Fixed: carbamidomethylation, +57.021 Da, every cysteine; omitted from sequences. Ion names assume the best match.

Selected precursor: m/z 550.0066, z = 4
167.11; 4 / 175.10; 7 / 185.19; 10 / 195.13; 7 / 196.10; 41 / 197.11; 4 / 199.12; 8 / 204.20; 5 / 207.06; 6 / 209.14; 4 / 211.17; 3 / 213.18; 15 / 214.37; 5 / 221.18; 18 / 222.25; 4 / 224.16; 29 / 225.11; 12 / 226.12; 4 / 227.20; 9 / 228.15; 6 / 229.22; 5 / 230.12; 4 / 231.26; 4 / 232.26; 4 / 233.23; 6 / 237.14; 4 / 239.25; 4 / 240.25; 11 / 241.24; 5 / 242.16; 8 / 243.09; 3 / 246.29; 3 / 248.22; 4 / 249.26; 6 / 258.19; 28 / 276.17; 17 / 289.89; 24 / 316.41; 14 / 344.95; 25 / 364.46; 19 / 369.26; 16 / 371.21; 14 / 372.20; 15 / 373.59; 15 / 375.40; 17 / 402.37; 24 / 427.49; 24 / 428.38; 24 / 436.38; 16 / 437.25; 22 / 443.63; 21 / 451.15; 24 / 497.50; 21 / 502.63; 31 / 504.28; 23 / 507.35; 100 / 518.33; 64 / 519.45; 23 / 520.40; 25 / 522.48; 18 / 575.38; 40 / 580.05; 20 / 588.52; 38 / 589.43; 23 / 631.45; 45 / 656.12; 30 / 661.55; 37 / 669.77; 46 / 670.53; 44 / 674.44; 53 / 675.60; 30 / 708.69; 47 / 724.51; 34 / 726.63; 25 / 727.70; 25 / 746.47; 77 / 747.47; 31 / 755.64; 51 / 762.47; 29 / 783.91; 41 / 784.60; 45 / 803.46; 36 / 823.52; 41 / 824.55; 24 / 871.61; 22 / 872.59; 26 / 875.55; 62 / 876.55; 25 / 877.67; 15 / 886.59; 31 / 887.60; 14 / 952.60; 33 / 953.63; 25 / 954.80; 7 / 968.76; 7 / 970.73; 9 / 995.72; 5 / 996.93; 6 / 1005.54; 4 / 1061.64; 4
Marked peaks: none
Proposed peptides: no confident match
Observed mass: 2195.997 Da

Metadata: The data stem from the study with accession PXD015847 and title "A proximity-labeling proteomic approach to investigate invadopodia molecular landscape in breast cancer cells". The sample derives from Homo sapiens. The sample: strain: MDA-MB-231; material: cells; extract: avidin pulldown of biotinylated proteins. The proteins had been digested by trypsin. The mass spectrometer was LTQ Orbitrap Velos. MS2 resolution: low (0.5 m/z tolerance).